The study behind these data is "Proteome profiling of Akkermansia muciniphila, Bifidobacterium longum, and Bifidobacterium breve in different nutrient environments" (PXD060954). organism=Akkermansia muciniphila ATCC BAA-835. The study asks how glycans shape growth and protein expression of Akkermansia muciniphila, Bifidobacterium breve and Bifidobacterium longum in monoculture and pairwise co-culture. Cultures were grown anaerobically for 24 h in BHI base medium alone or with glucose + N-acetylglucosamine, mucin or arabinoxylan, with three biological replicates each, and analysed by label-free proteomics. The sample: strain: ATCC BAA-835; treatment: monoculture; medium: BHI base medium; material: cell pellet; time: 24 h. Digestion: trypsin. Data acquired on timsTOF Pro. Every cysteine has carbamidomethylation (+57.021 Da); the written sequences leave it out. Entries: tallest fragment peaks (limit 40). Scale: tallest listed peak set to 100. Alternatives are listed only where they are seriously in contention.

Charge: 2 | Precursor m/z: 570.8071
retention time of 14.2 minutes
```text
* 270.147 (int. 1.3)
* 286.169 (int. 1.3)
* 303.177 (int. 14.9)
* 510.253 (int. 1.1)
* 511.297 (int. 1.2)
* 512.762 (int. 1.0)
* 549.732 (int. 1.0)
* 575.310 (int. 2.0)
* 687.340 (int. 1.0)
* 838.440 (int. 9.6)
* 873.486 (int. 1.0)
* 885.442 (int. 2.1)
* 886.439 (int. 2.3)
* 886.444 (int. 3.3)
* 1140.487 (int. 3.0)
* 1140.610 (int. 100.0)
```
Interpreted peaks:
1140.610: precursor
303.177: y2
838.440: b8
886.439: y8 isotope
885.442: y8
512.762: y9-NH3^2
687.340: y6
Assignment: VRPTTPADQR
Probability: 0.80
Other possibilities: none of these, probability 0.20
Neutral mass: 1139.600 Da